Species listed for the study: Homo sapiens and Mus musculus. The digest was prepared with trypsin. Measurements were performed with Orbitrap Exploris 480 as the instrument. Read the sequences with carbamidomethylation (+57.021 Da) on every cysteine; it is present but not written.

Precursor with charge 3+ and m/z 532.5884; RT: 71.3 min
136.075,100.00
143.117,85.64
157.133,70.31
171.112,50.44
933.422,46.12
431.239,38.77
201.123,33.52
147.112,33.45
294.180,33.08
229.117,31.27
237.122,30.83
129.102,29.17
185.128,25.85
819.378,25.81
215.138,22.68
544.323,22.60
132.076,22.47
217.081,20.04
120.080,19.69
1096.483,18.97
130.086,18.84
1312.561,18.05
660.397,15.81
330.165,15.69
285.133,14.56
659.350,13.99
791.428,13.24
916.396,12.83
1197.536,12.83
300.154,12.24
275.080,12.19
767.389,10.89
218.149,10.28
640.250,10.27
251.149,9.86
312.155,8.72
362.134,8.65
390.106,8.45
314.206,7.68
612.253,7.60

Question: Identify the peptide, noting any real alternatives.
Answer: VAIDTYNCDLHFK (prob. 0.99)

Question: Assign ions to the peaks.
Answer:
147.112  y1 +K
294.180  y2 +F
431.239  y3 +H
544.323  y4 +L
659.350  y5 +D
819.378  y6 +C
933.422  y7 +N
1096.483  y8 +Y
1197.536  y9 +T
1312.561  y10 +D
171.112  b2 +VA
129.102  y1-H2O
130.086  y1-NH3
916.396  y7-NH3
143.117  a2
157.133  internal-AI-CO
185.128  internal-AI
201.123  internal-ID-CO
217.081  internal-DT
229.117  internal-ID
251.149  internal-LH
275.080  internal-NC
285.133  internal-HF
300.154  internal-AID
312.155  internal-IDT-H2O
330.165  internal-IDT
390.106  internal-NCD
120.080  imm(F)
136.075  imm(Y)

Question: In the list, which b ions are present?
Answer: b2.

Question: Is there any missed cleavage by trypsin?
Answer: No missed cleavages.

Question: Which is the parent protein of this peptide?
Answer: Heterogeneous nuclear ribonucleoprotein U-like protein 1 (HNRNPUL1, Q9BUJ2, Homo sapiens), residues 211 to 223; it is shared, with other genes numbering 1.